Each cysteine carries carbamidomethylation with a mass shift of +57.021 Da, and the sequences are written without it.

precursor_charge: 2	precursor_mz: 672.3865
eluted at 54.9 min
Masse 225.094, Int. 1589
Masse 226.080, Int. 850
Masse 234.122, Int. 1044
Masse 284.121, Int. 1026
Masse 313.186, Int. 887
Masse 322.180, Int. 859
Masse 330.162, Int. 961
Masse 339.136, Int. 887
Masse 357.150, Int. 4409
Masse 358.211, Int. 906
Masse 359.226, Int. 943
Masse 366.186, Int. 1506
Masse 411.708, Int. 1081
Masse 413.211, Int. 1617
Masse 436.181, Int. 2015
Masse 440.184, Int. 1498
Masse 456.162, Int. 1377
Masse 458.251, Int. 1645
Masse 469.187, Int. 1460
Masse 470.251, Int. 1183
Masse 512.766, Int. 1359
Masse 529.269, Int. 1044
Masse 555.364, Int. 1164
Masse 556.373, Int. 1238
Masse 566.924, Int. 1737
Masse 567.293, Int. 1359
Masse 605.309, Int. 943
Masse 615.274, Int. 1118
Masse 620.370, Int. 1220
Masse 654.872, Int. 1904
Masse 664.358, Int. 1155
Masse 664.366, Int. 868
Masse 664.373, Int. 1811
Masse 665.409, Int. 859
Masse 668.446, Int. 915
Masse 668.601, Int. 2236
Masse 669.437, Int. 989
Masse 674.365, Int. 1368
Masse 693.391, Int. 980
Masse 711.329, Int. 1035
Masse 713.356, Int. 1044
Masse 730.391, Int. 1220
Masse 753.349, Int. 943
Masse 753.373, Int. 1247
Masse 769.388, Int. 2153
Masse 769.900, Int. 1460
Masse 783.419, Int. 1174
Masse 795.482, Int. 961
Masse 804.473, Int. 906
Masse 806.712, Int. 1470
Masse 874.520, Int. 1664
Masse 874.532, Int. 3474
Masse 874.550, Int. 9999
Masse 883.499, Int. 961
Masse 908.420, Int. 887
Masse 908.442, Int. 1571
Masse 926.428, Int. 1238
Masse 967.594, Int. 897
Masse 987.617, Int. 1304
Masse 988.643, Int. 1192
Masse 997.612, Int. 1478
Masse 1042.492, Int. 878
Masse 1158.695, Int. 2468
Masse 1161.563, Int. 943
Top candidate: NAGNIPIFLIGSK
Posterior probability: 90%
PTMs: none
Calculated monoisotopic mass: 1342.7609 Da
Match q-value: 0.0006
Protein match: GTP-binding protein (NEF87_001994, A0ABY6HT13)
Protein's organism: Candidatus Lokiarchaeum
Precursor neutral mass: 1342.758 Da
Residues whose order the peaks leave open: N1-A2, G3-N4, I7-K13
Assigned peaks: 225.09: b3-H2O+, 226.08: b3-NH3+, 339.14: b4-H2O+, 357.15: b4+, 567.29: b6+, 874.53: y8+, 987.62: y9+, 1158.70: y11+

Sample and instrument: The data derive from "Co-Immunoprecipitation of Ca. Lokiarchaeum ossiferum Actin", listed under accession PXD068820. Species: Candidatus Lokiarchaeum ossiferum. Experimental condition: material: formaldehyde-crosslinked cell lysate; treatment: IgG beads (control); extract: immunoprecipitation, on-bead digest. The proteins were cleaved with trypsin. The spectra were recorded on timsTOF HT.